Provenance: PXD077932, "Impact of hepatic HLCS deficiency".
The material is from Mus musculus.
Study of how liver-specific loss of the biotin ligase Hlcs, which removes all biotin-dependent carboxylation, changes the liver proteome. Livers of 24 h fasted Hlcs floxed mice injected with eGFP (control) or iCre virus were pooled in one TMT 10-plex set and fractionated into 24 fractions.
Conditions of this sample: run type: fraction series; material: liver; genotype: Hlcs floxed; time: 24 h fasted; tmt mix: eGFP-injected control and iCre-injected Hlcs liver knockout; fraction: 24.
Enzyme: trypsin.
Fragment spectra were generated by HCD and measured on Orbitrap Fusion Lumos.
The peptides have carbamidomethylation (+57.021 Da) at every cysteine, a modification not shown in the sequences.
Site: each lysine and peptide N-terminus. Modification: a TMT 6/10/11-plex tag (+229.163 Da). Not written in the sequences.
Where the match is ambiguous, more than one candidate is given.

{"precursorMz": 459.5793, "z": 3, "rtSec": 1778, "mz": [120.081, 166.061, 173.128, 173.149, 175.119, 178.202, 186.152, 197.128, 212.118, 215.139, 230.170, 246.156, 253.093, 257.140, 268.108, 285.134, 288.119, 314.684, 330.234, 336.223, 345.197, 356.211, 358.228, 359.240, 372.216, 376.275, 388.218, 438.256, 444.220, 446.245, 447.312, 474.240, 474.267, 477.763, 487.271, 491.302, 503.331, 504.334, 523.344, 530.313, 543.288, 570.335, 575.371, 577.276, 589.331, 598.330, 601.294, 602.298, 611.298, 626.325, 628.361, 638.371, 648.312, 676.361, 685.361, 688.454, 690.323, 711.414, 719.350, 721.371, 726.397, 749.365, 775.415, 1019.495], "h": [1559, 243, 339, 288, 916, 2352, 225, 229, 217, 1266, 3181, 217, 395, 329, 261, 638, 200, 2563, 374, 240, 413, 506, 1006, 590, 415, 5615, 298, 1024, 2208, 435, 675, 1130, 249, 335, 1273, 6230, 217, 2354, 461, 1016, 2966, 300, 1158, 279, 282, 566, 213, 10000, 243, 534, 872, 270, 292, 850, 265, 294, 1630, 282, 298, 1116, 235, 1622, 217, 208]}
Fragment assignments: y1 +K = 376.275, y2 +D = 491.302, y2 2+ = 246.156, y3 +H = 628.361, y3 2+ = 314.684, y4 2+ +F = 388.218, y6 +ED = 1019.495, b1 +Q = 358.228, b2 +E = 487.271, b3 +D = 602.298, b4 +F = 749.365, a1 = 330.234, a4 = 721.371, HD internal = 253.093, FH-CO internal = 257.140, FH internal = 285.134, immonium F = 120.081, cleaved tag = 230.170
Proposed sequence: QEDFHDK, probability 99%
PTMs: only the fixed ones
Chemical formula: C55[13C]8H95N13[15N]2O19
Theoretical neutral mass: 1375.7138 Da
Intensity explained: 56%
Bond coverage: 6 of 6
From protein: YLP motif-containing protein 1 (Ylpm1, D3YWX2)
Residues: 1050-1056
Species: Mus musculus